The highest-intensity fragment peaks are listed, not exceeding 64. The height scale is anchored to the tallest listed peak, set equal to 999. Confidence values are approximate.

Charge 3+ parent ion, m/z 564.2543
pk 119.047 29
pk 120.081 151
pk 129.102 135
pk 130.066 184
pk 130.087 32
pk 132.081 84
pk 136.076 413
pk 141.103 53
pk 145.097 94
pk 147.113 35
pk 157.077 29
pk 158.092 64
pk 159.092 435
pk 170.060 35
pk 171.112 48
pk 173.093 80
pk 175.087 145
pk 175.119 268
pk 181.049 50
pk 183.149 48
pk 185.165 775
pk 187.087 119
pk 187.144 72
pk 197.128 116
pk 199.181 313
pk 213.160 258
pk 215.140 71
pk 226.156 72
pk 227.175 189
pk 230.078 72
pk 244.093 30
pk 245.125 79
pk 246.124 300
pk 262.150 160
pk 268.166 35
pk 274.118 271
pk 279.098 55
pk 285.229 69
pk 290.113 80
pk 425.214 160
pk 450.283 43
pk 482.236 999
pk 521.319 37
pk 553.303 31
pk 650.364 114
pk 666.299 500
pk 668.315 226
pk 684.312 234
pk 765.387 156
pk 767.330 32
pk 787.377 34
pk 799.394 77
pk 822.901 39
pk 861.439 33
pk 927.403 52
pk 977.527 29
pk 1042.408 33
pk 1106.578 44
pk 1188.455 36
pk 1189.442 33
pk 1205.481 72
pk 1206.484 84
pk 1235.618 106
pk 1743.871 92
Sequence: LVSWYDNEW[+15.9949]GYSR (0.70)
Peak assignments:
pk 119.047 29 [none]
pk 120.081 151 [none]
pk 129.102 135 [none]
pk 130.066 184 [none]
pk 130.087 32 [none]
pk 132.081 84 [none]
pk 136.076 413 [imm Y]
pk 141.103 53 [none]
pk 145.097 94 [none]
pk 147.113 35 [none]
pk 157.077 29 [none]
pk 158.092 64 [y1-NH3]
pk 159.092 435 [imm W]
pk 170.060 35 [none]
pk 171.112 48 [none]
pk 173.093 80 [none]
pk 175.087 145 [none]
pk 175.119 268 [y1]
pk 181.049 50 [none]
pk 183.149 48 [none]
pk 185.165 775 [a2]
pk 187.087 119 [none]
pk 187.144 72 [none]
pk 197.128 116 [none]
pk 199.181 313 [none]
pk 213.160 258 [b2]
pk 215.140 71 [none]
pk 226.156 72 [none]
pk 227.175 189 [none]
pk 230.078 72 [int DN]
pk 244.093 30 [int NE]
pk 245.125 79 [y2-NH3]
pk 246.124 300 [int SW-CO]
pk 262.150 160 [y2]
pk 268.166 35 [none]
pk 274.118 271 [int SW]
pk 279.098 55 [int YD]
pk 285.229 69 [none]
pk 290.113 80 [none]
pk 425.214 160 [y3]
pk 450.283 43 [none]
pk 482.236 999 [y4]
pk 521.319 37 [none]
pk 553.303 31 [none]
pk 650.364 114 [none]
pk 666.299 500 [y5-H2O]
pk 668.315 226 [none]
pk 684.312 234 [y5]
pk 765.387 156 [none]
pk 767.330 32 [none]
pk 787.377 34 [none]
pk 799.394 77 [none]
pk 822.901 39 [none]
pk 861.439 33 [none]
pk 927.403 52 [y7]
pk 977.527 29 [none]
pk 1042.408 33 [y8]
pk 1106.578 44 [none]
pk 1188.455 36 [y9-NH3]
pk 1189.442 33 [none]
pk 1205.481 72 [y9]
pk 1206.484 84 [y9 iso1]
pk 1235.618 106 [none]
pk 1743.871 92 [none]

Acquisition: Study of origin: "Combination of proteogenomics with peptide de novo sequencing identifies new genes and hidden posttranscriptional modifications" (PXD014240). Taxon: Sordaria macrospora. Experimental condition: strain: R19027 (wild type); genotype: wild type; genome: PRJNA391581; material: mycelium; time: 7 days; medium: BMM liquid medium; method: trypsin digestion, pH 8. The digest was prepared with trypsin.